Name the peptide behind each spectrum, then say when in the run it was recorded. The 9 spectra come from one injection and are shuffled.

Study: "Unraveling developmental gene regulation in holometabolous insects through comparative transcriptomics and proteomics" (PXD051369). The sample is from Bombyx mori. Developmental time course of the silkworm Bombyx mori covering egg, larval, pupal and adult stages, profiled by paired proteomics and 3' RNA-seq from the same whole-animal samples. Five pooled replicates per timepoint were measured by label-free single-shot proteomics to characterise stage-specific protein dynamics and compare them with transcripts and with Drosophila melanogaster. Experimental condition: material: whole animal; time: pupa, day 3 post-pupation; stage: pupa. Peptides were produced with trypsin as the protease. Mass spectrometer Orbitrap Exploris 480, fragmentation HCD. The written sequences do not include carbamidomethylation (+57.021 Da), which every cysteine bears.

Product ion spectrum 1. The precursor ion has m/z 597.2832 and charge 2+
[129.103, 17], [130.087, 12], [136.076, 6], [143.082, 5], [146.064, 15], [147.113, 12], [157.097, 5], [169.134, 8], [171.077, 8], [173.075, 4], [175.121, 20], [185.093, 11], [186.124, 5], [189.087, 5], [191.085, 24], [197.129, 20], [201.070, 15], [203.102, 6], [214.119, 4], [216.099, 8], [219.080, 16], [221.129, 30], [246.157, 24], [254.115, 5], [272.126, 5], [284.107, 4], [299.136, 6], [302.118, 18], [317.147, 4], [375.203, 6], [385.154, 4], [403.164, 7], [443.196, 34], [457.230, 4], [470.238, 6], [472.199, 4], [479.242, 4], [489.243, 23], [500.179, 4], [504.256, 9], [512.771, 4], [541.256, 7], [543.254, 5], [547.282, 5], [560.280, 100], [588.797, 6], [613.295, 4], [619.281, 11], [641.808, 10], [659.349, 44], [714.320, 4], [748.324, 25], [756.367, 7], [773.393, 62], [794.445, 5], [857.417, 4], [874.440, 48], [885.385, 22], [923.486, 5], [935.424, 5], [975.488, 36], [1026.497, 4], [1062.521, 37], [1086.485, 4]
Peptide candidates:
  MSTTNVANEAR | 99%
Fragment matches:
[129.103, 17] unknown, [130.087, 12] unknown, [136.076, 6] unknown, [143.082, 5] unknown, [146.064, 15] unknown, [147.113, 12] unknown, [157.097, 5] unknown, [169.134, 8] unknown, [171.077, 8] internal-ST-H2O, [173.075, 4] unknown, [175.121, 20] y1, [185.093, 11] internal-TT-H2O, [186.124, 5] internal-NV-CO, [189.087, 5] internal-ST, [191.085, 24] a2, [197.129, 20] unknown, [201.070, 15] b2-H2O, [203.102, 6] internal-TT, [214.119, 4] internal-NV, [216.099, 8] internal-TN, [219.080, 16] b2, [221.129, 30] unknown, [246.157, 24] y2, [254.115, 5] unknown, [272.126, 5] unknown, [284.107, 4] unknown, [299.136, 6] internal-TTN-H2O, [302.118, 18] b3-H2O, [317.147, 4] internal-TTN, [375.203, 6] y3, [385.154, 4] unknown, [403.164, 7] b4-H2O, [443.196, 34] unknown, [457.230, 4] unknown, [470.238, 6] unknown, [472.199, 4] unknown, [479.242, 4] y9-H2O 2+, [489.243, 23] y4, [500.179, 4] unknown, [504.256, 9] unknown, [512.771, 4] unknown, [541.256, 7] unknown, [543.254, 5] y5-NH3, [547.282, 5] unknown, [560.280, 100] y5, [588.797, 6] unknown, [613.295, 4] unknown, [619.281, 11] unknown, [641.808, 10] unknown, [659.349, 44] y6, [714.320, 4] unknown, [748.324, 25] unknown, [756.367, 7] y7-NH3, [773.393, 62] y7, [794.445, 5] unknown, [857.417, 4] y8-NH3, [874.440, 48] y8, [885.385, 22] unknown, [923.486, 5] unknown, [935.424, 5] unknown, [975.488, 36] y9, [1026.497, 4] unknown, [1062.521, 37] y10, [1086.485, 4] unknown
Elution time: 34.1 minutes

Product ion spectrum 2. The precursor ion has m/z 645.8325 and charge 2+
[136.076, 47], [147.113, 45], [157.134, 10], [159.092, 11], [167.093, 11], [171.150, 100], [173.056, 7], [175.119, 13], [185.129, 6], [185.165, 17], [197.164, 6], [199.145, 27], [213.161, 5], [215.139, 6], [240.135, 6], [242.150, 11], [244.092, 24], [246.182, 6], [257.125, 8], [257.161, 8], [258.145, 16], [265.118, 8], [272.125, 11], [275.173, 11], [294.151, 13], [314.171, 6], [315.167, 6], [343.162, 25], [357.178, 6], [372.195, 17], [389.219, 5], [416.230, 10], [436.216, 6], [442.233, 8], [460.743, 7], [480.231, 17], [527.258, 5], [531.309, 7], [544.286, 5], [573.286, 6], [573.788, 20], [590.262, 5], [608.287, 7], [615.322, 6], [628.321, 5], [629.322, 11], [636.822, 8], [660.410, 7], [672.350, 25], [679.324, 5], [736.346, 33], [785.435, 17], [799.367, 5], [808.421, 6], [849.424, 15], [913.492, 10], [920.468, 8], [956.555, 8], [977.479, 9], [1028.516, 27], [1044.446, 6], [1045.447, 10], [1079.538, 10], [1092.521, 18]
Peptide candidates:
  VVDGAIGAQWM(+15.99)K | 99%
Fragment matches:
[136.076, 47] unknown, [147.113, 45] y1, [157.134, 10] unknown, [159.092, 11] immonium W, [167.093, 11] unknown, [171.150, 100] a2, [173.056, 7] unknown, [175.119, 13] unknown, [185.129, 6] unknown, [185.165, 17] unknown, [197.164, 6] unknown, [199.145, 27] b2, [213.161, 5] unknown, [215.139, 6] unknown, [240.135, 6] unknown, [242.150, 11] internal-GAI, [244.092, 24] internal-DGA, [246.182, 6] unknown, [257.125, 8] internal-GAQ, [257.161, 8] unknown, [258.145, 16] unknown, [265.118, 8] unknown, [272.125, 11] internal-VDG, [275.173, 11] unknown, [294.151, 13] y2, [314.171, 6] b3, [315.167, 6] unknown, [343.162, 25] internal-VDGA, [357.178, 6] internal-DGAI, [372.195, 17] unknown, [389.219, 5] unknown, [416.230, 10] y3-CH4SO, [436.216, 6] unknown, [442.233, 8] b5, [460.743, 7] y8 2+, [480.231, 17] y3, [527.258, 5] unknown, [531.309, 7] unknown, [544.286, 5] y4-CH4SO, [573.286, 6] unknown, [573.788, 20] unknown, [590.262, 5] unknown, [608.287, 7] y4, [615.322, 6] y5-CH4SO, [628.321, 5] unknown, [629.322, 11] unknown, [636.822, 8] p-H2O 2+, [660.410, 7] unknown, [672.350, 25] y6-CH4SO, [679.324, 5] y5, [736.346, 33] y6, [785.435, 17] y7-CH4SO, [799.367, 5] unknown, [808.421, 6] unknown, [849.424, 15] y7, [913.492, 10] y9-CH4SO, [920.468, 8] y8, [956.555, 8] unknown, [977.479, 9] y9, [1028.516, 27] y10-CH4SO, [1044.446, 6] unknown, [1045.447, 10] unknown, [1079.538, 10] unknown, [1092.521, 18] y10
Elution time: 61.9 minutes

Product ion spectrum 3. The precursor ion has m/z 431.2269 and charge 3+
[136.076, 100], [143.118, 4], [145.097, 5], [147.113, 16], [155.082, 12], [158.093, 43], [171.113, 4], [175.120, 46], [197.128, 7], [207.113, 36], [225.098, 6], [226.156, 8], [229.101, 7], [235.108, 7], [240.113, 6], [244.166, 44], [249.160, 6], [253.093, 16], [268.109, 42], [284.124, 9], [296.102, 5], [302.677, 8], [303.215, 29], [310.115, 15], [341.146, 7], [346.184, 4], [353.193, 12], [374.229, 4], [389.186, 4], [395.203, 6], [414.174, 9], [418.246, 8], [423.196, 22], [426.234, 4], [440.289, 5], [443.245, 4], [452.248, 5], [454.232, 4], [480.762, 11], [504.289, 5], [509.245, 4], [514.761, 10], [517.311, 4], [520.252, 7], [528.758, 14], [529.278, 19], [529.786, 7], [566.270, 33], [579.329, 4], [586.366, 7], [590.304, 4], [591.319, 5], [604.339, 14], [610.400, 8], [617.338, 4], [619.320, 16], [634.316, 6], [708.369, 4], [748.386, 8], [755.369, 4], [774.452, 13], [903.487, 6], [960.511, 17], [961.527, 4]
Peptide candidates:
  YAPGEGLSVDKR | 99%
Fragment matches:
[136.076, 100] immonium Y, [143.118, 4] internal-GL-CO, [145.097, 5] unknown, [147.113, 16] unknown, [155.082, 12] internal-PG, [158.093, 43] y1-NH3, [171.113, 4] internal-GL, [175.120, 46] y1, [197.128, 7] unknown, [207.113, 36] a2, [225.098, 6] unknown, [226.156, 8] unknown, [229.101, 7] unknown, [235.108, 7] b2, [240.113, 6] unknown, [244.166, 44] unknown, [249.160, 6] unknown, [253.093, 16] unknown, [268.109, 42] unknown, [284.124, 9] internal-PGE, [296.102, 5] unknown, [302.677, 8] y5 2+, [303.215, 29] y2, [310.115, 15] unknown, [341.146, 7] internal-PGEG, [346.184, 4] unknown, [353.193, 12] y10 3+, [374.229, 4] unknown, [389.186, 4] b4, [395.203, 6] unknown, [414.174, 9] unknown, [418.246, 8] y3, [423.196, 22] unknown, [426.234, 4] unknown, [440.289, 5] unknown, [443.245, 4] y8-H2O 2+, [452.248, 5] y8 2+, [454.232, 4] internal-PGEGL, [480.762, 11] y9 2+, [504.289, 5] unknown, [509.245, 4] unknown, [514.761, 10] unknown, [517.311, 4] y4, [520.252, 7] unknown, [528.758, 14] unknown, [529.278, 19] y10 2+, [529.786, 7] unknown, [566.270, 33] unknown, [579.329, 4] unknown, [586.366, 7] unknown, [590.304, 4] unknown, [591.319, 5] unknown, [604.339, 14] y5, [610.400, 8] unknown, [617.338, 4] unknown, [619.320, 16] unknown, [634.316, 6] unknown, [708.369, 4] unknown, [748.386, 8] unknown, [755.369, 4] unknown, [774.452, 13] y7, [903.487, 6] y8, [960.511, 17] y9, [961.527, 4] unknown
Elution time: 42.7 minutes

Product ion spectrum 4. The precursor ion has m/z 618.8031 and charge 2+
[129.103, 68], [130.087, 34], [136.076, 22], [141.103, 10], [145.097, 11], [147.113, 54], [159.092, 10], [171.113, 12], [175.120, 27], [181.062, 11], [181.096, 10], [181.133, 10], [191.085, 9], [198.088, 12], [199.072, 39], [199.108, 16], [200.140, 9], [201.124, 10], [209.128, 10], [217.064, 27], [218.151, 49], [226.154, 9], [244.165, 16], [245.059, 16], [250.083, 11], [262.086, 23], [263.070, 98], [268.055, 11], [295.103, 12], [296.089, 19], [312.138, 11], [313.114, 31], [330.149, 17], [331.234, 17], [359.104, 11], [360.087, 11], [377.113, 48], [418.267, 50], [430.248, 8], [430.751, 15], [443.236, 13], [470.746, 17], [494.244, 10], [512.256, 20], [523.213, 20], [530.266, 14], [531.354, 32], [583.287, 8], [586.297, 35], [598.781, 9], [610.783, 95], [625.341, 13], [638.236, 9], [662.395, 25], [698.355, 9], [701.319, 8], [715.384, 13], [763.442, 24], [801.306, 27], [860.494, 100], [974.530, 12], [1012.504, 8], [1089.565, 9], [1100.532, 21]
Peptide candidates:
  M(+15.99)DNPTMLSIAK | 99%
Fragment matches:
[129.103, 68] y1-H2O, [130.087, 34] y1-NH3, [136.076, 22] unknown, [141.103, 10] unknown, [145.097, 11] unknown, [147.113, 54] y1, [159.092, 10] unknown, [171.113, 12] internal-PT-CO, [175.120, 27] unknown, [181.062, 11] unknown, [181.096, 10] internal-PT-H2O, [181.133, 10] unknown, [191.085, 9] unknown, [198.088, 12] unknown, [199.072, 39] b2-CH4SO, [199.108, 16] internal-PT, [200.140, 9] y2-H2O, [201.124, 10] y2-NH3, [209.128, 10] unknown, [217.064, 27] unknown, [218.151, 49] y2, [226.154, 9] unknown, [244.165, 16] unknown, [245.059, 16] b2-H2O, [250.083, 11] unknown, [262.086, 23] unknown, [263.070, 98] b2, [268.055, 11] unknown, [295.103, 12] unknown, [296.089, 19] unknown, [312.138, 11] internal-PTM-H2O, [313.114, 31] b3-CH4SO, [330.149, 17] internal-PTM, [331.234, 17] y3, [359.104, 11] b3-H2O, [360.087, 11] b3-NH3, [377.113, 48] b3, [418.267, 50] y4, [430.248, 8] unknown, [430.751, 15] y8 2+, [443.236, 13] internal-PTML, [470.746, 17] unknown, [494.244, 10] unknown, [512.256, 20] unknown, [523.213, 20] unknown, [530.266, 14] internal-PTMLS, [531.354, 32] y5, [583.287, 8] unknown, [586.297, 35] unknown, [598.781, 9] unknown, [610.783, 95] unknown, [625.341, 13] unknown, [638.236, 9] unknown, [662.395, 25] y6, [698.355, 9] unknown, [701.319, 8] unknown, [715.384, 13] unknown, [763.442, 24] y7, [801.306, 27] unknown, [860.494, 100] y8, [974.530, 12] y9, [1012.504, 8] unknown, [1089.565, 9] y10, [1100.532, 21] unknown
Elution time: 67.0 minutes

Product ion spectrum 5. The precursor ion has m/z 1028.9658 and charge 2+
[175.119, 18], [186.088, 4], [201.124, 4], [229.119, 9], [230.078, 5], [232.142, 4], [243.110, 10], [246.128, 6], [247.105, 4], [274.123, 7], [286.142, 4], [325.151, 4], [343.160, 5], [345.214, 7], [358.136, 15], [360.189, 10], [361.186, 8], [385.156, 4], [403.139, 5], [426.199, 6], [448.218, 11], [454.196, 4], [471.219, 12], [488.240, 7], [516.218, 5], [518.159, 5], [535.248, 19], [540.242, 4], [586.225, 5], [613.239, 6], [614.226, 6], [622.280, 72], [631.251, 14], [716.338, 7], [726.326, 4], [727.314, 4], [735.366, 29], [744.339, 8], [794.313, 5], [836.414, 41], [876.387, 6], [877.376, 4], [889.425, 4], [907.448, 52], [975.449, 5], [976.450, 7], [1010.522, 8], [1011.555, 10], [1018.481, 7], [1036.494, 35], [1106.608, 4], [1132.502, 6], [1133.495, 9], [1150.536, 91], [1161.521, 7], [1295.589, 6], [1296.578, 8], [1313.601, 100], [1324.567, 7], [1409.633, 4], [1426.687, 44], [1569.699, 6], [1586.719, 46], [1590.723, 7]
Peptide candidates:
  LDGGQCLYNEATISSSGER | 99%
Fragment matches:
[175.119, 18] y1, [186.088, 4] internal-GQ, [201.124, 4] a2, [229.119, 9] b2, [230.078, 5] internal-DGG, [232.142, 4] unknown, [243.110, 10] internal-GGQ, [246.128, 6] internal-CL-CO, [247.105, 4] unknown, [274.123, 7] internal-CL, [286.142, 4] b3, [325.151, 4] b4-H2O, [343.160, 5] b4, [345.214, 7] unknown, [358.136, 15] internal-DGGQ, [360.189, 10] unknown, [361.186, 8] y3, [385.156, 4] unknown, [403.139, 5] internal-GGQC, [426.199, 6] unknown, [448.218, 11] y4, [454.196, 4] b5-NH3, [471.219, 12] b5, [488.240, 7] unknown, [516.218, 5] unknown, [518.159, 5] unknown, [535.248, 19] y5, [540.242, 4] unknown, [586.225, 5] unknown, [613.239, 6] b6-H2O, [614.226, 6] b6-NH3, [622.280, 72] y6, [631.251, 14] b6, [716.338, 7] a7, [726.326, 4] b7-H2O, [727.314, 4] b7-NH3, [735.366, 29] y7, [744.339, 8] b7, [794.313, 5] unknown, [836.414, 41] y8, [876.387, 6] unknown, [877.376, 4] unknown, [889.425, 4] unknown, [907.448, 52] y9, [975.449, 5] unknown, [976.450, 7] unknown, [1010.522, 8] unknown, [1011.555, 10] unknown, [1018.481, 7] y10-H2O, [1036.494, 35] y10, [1106.608, 4] unknown, [1132.502, 6] unknown, [1133.495, 9] unknown, [1150.536, 91] y11, [1161.521, 7] unknown, [1295.589, 6] y12-H2O, [1296.578, 8] y12-NH3, [1313.601, 100] y12, [1324.567, 7] unknown, [1409.633, 4] unknown, [1426.687, 44] y13, [1569.699, 6] y14-NH3, [1586.719, 46] y14, [1590.723, 7] unknown
Elution time: 66.9 minutes

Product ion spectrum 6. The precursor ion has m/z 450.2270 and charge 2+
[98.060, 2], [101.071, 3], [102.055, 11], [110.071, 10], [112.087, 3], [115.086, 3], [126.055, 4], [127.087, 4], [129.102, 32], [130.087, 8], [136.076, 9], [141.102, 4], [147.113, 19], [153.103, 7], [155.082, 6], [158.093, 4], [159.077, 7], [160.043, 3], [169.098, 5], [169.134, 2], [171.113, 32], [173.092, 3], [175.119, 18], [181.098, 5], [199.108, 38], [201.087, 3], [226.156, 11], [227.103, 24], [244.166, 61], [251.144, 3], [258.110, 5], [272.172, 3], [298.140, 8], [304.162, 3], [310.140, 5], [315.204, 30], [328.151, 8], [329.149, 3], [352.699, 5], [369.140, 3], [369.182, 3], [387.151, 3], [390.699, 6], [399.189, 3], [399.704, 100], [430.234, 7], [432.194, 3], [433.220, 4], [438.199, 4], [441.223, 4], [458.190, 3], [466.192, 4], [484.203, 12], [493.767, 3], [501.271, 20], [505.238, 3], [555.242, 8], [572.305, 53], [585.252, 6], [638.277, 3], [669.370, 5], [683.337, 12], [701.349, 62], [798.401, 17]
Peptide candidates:
  TPEAADAPK | 99%
Fragment matches:
[98.060, 2] unknown, [101.071, 3] unknown, [102.055, 11] immonium E, [110.071, 10] unknown, [112.087, 3] unknown, [115.086, 3] unknown, [126.055, 4] unknown, [127.087, 4] unknown, [129.102, 32] y1-H2O, [130.087, 8] y1-NH3, [136.076, 9] unknown, [141.102, 4] internal-AP-CO, [147.113, 19] y1, [153.103, 7] unknown, [155.082, 6] unknown, [158.093, 4] unknown, [159.077, 7] unknown, [160.043, 3] unknown, [169.098, 5] internal-AP, [169.134, 2] unknown, [171.113, 32] a2, [173.092, 3] internal-EA-CO, [175.119, 18] unknown, [181.098, 5] b2-H2O, [199.108, 38] b2, [201.087, 3] internal-EA, [226.156, 11] y2-H2O, [227.103, 24] internal-PE, [244.166, 61] y2, [251.144, 3] unknown, [258.110, 5] internal-AAD, [272.172, 3] unknown, [298.140, 8] internal-PEA, [304.162, 3] unknown, [310.140, 5] b3-H2O, [315.204, 30] y3, [328.151, 8] b3, [329.149, 3] internal-AADA, [352.699, 5] unknown, [369.140, 3] unknown, [369.182, 3] unknown, [387.151, 3] internal-EAAD, [390.699, 6] y8-H2O 2+, [399.189, 3] b4, [399.704, 100] y8 2+, [430.234, 7] y4, [432.194, 3] unknown, [433.220, 4] unknown, [438.199, 4] unknown, [441.223, 4] p-H2O 2+, [458.190, 3] unknown, [466.192, 4] unknown, [484.203, 12] internal-PEAAD, [493.767, 3] unknown, [501.271, 20] y5, [505.238, 3] unknown, [555.242, 8] internal-PEAADA, [572.305, 53] y6, [585.252, 6] b6, [638.277, 3] b7-H2O, [669.370, 5] unknown, [683.337, 12] y7-H2O, [701.349, 62] y7, [798.401, 17] y8
Elution time: 23.5 minutes

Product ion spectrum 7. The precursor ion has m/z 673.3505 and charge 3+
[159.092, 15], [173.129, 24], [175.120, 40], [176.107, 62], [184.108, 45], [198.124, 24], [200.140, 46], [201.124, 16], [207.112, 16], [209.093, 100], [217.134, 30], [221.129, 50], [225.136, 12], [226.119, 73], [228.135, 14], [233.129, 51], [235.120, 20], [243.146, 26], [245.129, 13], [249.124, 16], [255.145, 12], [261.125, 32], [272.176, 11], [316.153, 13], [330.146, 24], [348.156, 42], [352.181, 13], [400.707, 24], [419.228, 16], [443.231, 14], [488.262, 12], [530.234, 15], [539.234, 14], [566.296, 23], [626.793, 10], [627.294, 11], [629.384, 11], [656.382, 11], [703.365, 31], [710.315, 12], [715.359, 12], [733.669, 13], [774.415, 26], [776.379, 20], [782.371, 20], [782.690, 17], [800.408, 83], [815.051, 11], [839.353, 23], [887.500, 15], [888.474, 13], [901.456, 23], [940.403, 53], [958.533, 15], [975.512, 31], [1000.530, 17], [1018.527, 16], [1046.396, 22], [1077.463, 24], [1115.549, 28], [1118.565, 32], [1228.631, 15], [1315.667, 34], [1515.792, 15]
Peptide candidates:
  NKPYSISLDVTPHFSANK | 99%
Fragment matches:
[159.092, 15] unknown, [173.129, 24] unknown, [175.120, 40] unknown, [176.107, 62] unknown, [184.108, 45] unknown, [198.124, 24] unknown, [200.140, 46] unknown, [201.124, 16] unknown, [207.112, 16] unknown, [209.093, 100] unknown, [217.134, 30] unknown, [221.129, 50] unknown, [225.136, 12] b2-H2O, [226.119, 73] b2-NH3, [228.135, 14] unknown, [233.129, 51] unknown, [235.120, 20] unknown, [243.146, 26] b2, [245.129, 13] unknown, [249.124, 16] unknown, [255.145, 12] unknown, [261.125, 32] unknown, [272.176, 11] unknown, [316.153, 13] internal-SLD, [330.146, 24] internal-PYS-H2O, [348.156, 42] internal-PYS, [352.181, 13] y6 2+, [400.707, 24] y7 2+, [419.228, 16] y4, [443.231, 14] unknown, [488.262, 12] unknown, [530.234, 15] unknown, [539.234, 14] unknown, [566.296, 23] y5, [626.793, 10] unknown, [627.294, 11] unknown, [629.384, 11] unknown, [656.382, 11] unknown, [703.365, 31] unknown, [710.315, 12] unknown, [715.359, 12] unknown, [733.669, 13] unknown, [774.415, 26] unknown, [776.379, 20] unknown, [782.371, 20] unknown, [782.690, 17] unknown, [800.408, 83] y7, [815.051, 11] unknown, [839.353, 23] unknown, [887.500, 15] unknown, [888.474, 13] unknown, [901.456, 23] y8, [940.403, 53] unknown, [958.533, 15] unknown, [975.512, 31] unknown, [1000.530, 17] y9, [1018.527, 16] b9, [1046.396, 22] unknown, [1077.463, 24] unknown, [1115.549, 28] y10, [1118.565, 32] unknown, [1228.631, 15] y11, [1315.667, 34] unknown, [1515.792, 15] y14
Elution time: 74.1 minutes

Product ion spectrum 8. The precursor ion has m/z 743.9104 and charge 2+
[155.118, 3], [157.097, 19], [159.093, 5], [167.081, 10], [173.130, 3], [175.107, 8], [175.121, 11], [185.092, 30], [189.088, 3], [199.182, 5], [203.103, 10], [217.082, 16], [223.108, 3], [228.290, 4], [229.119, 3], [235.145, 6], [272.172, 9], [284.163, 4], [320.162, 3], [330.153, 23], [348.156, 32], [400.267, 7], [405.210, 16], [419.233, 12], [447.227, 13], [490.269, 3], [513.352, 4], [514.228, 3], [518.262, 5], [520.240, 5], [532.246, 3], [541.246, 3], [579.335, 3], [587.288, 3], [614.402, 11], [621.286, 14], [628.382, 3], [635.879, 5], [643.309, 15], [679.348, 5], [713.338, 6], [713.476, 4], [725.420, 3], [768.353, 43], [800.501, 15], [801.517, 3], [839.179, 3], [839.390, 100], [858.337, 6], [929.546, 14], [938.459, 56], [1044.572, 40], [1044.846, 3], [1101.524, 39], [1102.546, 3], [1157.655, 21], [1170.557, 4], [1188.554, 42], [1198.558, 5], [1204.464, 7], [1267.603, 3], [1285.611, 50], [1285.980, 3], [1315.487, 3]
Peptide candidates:
  TDIIDESVTIKPR | 99%
Fragment matches:
[155.118, 3] unknown, [157.097, 19] unknown, [159.093, 5] unknown, [167.081, 10] unknown, [173.130, 3] unknown, [175.107, 8] unknown, [175.121, 11] y1, [185.092, 30] unknown, [189.088, 3] a2, [199.182, 5] unknown, [203.103, 10] unknown, [217.082, 16] b2, [223.108, 3] unknown, [228.290, 4] unknown, [229.119, 3] unknown, [235.145, 6] unknown, [272.172, 9] y2, [284.163, 4] unknown, [320.162, 3] unknown, [330.153, 23] unknown, [348.156, 32] unknown, [400.267, 7] y3, [405.210, 16] unknown, [419.233, 12] unknown, [447.227, 13] unknown, [490.269, 3] unknown, [513.352, 4] y4, [514.228, 3] unknown, [518.262, 5] unknown, [520.240, 5] unknown, [532.246, 3] unknown, [541.246, 3] unknown, [579.335, 3] y10 2+, [587.288, 3] unknown, [614.402, 11] y5, [621.286, 14] unknown, [628.382, 3] unknown, [635.879, 5] y11 2+, [643.309, 15] unknown, [679.348, 5] unknown, [713.338, 6] unknown, [713.476, 4] y6, [725.420, 3] unknown, [768.353, 43] unknown, [800.501, 15] y7, [801.517, 3] unknown, [839.179, 3] unknown, [839.390, 100] unknown, [858.337, 6] unknown, [929.546, 14] y8, [938.459, 56] unknown, [1044.572, 40] y9, [1044.846, 3] unknown, [1101.524, 39] unknown, [1102.546, 3] unknown, [1157.655, 21] y10, [1170.557, 4] unknown, [1188.554, 42] unknown, [1198.558, 5] unknown, [1204.464, 7] unknown, [1267.603, 3] unknown, [1285.611, 50] unknown, [1285.980, 3] unknown, [1315.487, 3] unknown
Elution time: 69.4 minutes

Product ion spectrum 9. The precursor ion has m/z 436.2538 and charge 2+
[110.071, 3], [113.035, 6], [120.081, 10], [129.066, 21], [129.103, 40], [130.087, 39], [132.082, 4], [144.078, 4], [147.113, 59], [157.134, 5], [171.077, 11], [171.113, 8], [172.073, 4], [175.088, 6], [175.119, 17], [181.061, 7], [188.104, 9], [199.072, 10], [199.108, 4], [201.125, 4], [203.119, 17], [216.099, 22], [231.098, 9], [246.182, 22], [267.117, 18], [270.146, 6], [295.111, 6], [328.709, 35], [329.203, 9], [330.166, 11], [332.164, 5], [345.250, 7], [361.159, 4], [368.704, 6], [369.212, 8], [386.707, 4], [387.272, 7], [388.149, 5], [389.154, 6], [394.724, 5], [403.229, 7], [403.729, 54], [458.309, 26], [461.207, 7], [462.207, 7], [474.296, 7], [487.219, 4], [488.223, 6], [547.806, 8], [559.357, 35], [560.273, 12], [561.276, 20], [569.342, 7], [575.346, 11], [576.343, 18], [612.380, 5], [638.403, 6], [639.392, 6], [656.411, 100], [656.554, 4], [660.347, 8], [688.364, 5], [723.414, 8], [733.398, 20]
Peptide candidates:
  TNPTAVLR | 99%
Fragment matches:
[110.071, 3] unknown, [113.035, 6] unknown, [120.081, 10] unknown, [129.066, 21] unknown, [129.103, 40] unknown, [130.087, 39] unknown, [132.082, 4] unknown, [144.078, 4] unknown, [147.113, 59] unknown, [157.134, 5] unknown, [171.077, 11] unknown, [171.113, 8] unknown, [172.073, 4] unknown, [175.088, 6] unknown, [175.119, 17] y1, [181.061, 7] unknown, [188.104, 9] a2, [199.072, 10] b2-NH3, [199.108, 4] unknown, [201.125, 4] unknown, [203.119, 17] unknown, [216.099, 22] b2, [231.098, 9] unknown, [246.182, 22] unknown, [267.117, 18] unknown, [270.146, 6] internal-PTA, [295.111, 6] unknown, [328.709, 35] y6 2+, [329.203, 9] unknown, [330.166, 11] unknown, [332.164, 5] unknown, [345.250, 7] unknown, [361.159, 4] unknown, [368.704, 6] unknown, [369.212, 8] internal-PTAV, [386.707, 4] unknown, [387.272, 7] y3, [388.149, 5] unknown, [389.154, 6] unknown, [394.724, 5] unknown, [403.229, 7] unknown, [403.729, 54] unknown, [458.309, 26] y4, [461.207, 7] unknown, [462.207, 7] unknown, [474.296, 7] unknown, [487.219, 4] unknown, [488.223, 6] unknown, [547.806, 8] unknown, [559.357, 35] y5, [560.273, 12] unknown, [561.276, 20] unknown, [569.342, 7] unknown, [575.346, 11] unknown, [576.343, 18] unknown, [612.380, 5] unknown, [638.403, 6] y6-H2O, [639.392, 6] unknown, [656.411, 100] y6, [656.554, 4] unknown, [660.347, 8] unknown, [688.364, 5] unknown, [723.414, 8] unknown, [733.398, 20] unknown
Elution time: 45.0 minutes